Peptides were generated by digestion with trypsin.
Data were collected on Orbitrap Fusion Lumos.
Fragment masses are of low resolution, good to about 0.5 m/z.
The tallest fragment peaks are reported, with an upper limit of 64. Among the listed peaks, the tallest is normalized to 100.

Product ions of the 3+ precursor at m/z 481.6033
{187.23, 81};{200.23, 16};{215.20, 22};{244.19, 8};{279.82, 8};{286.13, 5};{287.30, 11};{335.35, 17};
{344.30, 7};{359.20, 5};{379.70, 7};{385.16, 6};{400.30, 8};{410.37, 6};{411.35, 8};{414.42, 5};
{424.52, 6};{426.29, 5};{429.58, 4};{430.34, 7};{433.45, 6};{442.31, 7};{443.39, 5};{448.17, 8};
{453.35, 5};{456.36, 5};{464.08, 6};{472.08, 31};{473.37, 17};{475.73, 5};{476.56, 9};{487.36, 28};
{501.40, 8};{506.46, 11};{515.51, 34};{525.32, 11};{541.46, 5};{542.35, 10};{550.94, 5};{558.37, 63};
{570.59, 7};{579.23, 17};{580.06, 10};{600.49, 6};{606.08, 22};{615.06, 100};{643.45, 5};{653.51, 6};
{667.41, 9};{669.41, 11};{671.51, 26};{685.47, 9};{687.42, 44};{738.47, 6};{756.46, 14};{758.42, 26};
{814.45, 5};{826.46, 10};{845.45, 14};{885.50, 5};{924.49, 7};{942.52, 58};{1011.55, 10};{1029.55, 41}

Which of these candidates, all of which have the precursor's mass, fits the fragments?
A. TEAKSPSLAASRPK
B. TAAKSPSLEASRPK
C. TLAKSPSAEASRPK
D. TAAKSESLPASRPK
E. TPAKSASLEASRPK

Answer: C, TLAKSPSAEASRPK. Count of matched b and y ions: 14 for A, 14 for B, 27 for C, 11 for D and 14 for E.

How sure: 99%
Annotated peaks: 244.19 (y2), 400.30 (y3), 487.36 (y4), 558.37 (y5), 279.82 (y5 2+), 687.42 (y6), 758.42 (y7), 379.70 (y7 2+), 845.45 (y8), 942.52 (y9), 472.08 (y9 2+), 1029.55 (y10), 515.51 (y10 2+), 579.23 (y11 2+), 615.06 (y12 2+), 671.51 (y13 2+), 215.20 (b2), 286.13 (b3), 501.40 (b5), 685.47 (b7), 756.46 (b8), 885.50 (b9), 600.49 (b12 2+), 669.41 (y6-H2O), 924.49 (y9-H2O), 1011.55 (y10-H2O), 506.46 (y10-H2O 2+), 606.08 (y12-H2O 2+), 667.41 (b7-H2O), 738.47 (b8-H2O), 187.23 (a2), 473.37 (a5)